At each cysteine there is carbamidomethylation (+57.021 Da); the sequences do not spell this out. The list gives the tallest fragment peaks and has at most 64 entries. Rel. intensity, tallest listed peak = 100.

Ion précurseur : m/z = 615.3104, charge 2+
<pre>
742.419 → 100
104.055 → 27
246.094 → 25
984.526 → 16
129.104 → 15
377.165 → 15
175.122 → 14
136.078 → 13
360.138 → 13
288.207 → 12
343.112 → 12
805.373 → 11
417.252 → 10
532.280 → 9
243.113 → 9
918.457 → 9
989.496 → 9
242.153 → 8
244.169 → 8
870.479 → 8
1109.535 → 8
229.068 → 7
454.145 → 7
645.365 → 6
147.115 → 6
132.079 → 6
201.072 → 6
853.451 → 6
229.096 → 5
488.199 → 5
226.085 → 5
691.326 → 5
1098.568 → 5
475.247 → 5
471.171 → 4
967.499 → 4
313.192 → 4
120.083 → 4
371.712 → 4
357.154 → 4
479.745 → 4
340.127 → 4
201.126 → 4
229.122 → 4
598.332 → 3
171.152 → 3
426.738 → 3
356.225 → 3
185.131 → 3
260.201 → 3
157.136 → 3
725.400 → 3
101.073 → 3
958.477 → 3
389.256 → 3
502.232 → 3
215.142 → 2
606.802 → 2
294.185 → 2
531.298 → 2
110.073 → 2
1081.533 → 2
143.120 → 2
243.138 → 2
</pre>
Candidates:
#1 MNNQPLDELR: 99%
Modified residues: none | Formula: C50H84N16O18S | Theoretical neutral mass: 1228.5870 Da | Precursor mass error: +15.6 ppm | Bond coverage: 9 of 9 | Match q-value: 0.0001 | From protein: 3-deoxy-D-arabino-heptulosonate 7-phosphate synthase chorismate mutase-isozyme 3 (aroX, A0A1D2KA86) | Organism: Brochothrix thermosphacta
Ion assignments:
<pre>
742.419 → 100 (y6)
104.055 → 27 (imm. M)
246.094 → 25 (b2)
984.526 → 16 (y8)
129.104 → 15 (unknown)
377.165 → 15 (unknown)
175.122 → 14 (y1)
136.078 → 13 (unknown)
360.138 → 13 (b3)
288.207 → 12 (y2)
343.112 → 12 (b3-NH3)
805.373 → 11 (unknown)
417.252 → 10 (y3)
532.280 → 9 (y4)
243.113 → 9 (int(NQ))
918.457 → 9 (unknown)
989.496 → 9 (unknown)
242.153 → 8 (unknown)
244.169 → 8 (unknown)
870.479 → 8 (y7)
1109.535 → 8 (unknown)
229.068 → 7 (b2-NH3)
454.145 → 7 (unknown)
645.365 → 6 (y5)
147.115 → 6 (unknown)
132.079 → 6 (unknown)
201.072 → 6 (unknown)
853.451 → 6 (y7-NH3)
229.096 → 5 (int(NN))
488.199 → 5 (b4)
226.085 → 5 (unknown)
691.326 → 5 (unknown)
1098.568 → 5 (y9)
475.247 → 5 (unknown)
471.171 → 4 (b4-NH3)
967.499 → 4 (y8-NH3)
313.192 → 4 (unknown)
120.083 → 4 (unknown)
371.712 → 4 (y6++)
357.154 → 4 (int(NNQ))
479.745 → 4 (unknown)
340.127 → 4 (unknown)
201.126 → 4 (int(LD-CO))
229.122 → 4 (int(LD))
598.332 → 3 (unknown)
171.152 → 3 (unknown)
426.738 → 3 (y7-H2O++)
356.225 → 3 (unknown)
185.131 → 3 (unknown)
260.201 → 3 (unknown)
157.136 → 3 (unknown)
725.400 → 3 (y6-NH3)
101.073 → 3 (imm. Q)
958.477 → 3 (unknown)
389.256 → 3 (unknown)
502.232 → 3 (unknown)
215.142 → 2 (int(EL-CO))
606.802 → 2 (parent-NH3++)
294.185 → 2 (unknown)
531.298 → 2 (unknown)
110.073 → 2 (unknown)
1081.533 → 2 (y9-NH3)
143.120 → 2 (unknown)
243.138 → 2 (int(EL))
</pre>

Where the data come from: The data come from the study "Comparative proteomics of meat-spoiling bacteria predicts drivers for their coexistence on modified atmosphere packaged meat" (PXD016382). The sample: material: bacterial cells; medium: meat simulation medium; time: exponential growth phase. enzyme=trypsin. How were the spectra acquired? On Q Exactive HF-X, using HCD.